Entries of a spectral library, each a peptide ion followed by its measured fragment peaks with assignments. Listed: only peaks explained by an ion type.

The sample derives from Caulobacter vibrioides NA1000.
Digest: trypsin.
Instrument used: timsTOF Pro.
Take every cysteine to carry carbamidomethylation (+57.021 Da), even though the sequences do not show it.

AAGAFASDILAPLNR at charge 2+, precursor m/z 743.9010
499.299  100% y4 / 570.334  61% y5 / 796.502  36% y7 / 998.566  35% y9 / 683.418  24% y6 / 1069.603  23% y10 / 911.529  21% y8 / 390.212  20% a5 / 804.393  17% b9 / 988.502  16% b11
1216.677  9% y11 / 489.240  9% b6 / 418.201  8% b5 / 917.467  8% b10 / 691.307  8% b8 / 347.169  7% internal AGAF / 290.149  6% internal AFA / 699.370  5% y14-H2O^2+
Certainty: very strong, 99%

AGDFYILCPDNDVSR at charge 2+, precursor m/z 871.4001
802.369  100% y7 / 1075.484  73% y9 / 962.400  60% y8 / 667.306  55% b6 / 554.225  35% b5 / 1741.779  31% parent / 780.393  31% b7 / 639.315  22% a6 / 1188.564  22% y10 / 459.223  22% y4-NH3
391.157  20% b4 / 940.431  14% b8 / 483.189  13% internal GDFY / 363.165  12% a4 / 862.400  10% parent-H2O^2+ / 536.216  8% b5-H2O / 262.149  8% y2 / 311.141  7% internal FY / 526.228  7% a5 / 590.283  5% y5
Certainty: very strong, 99%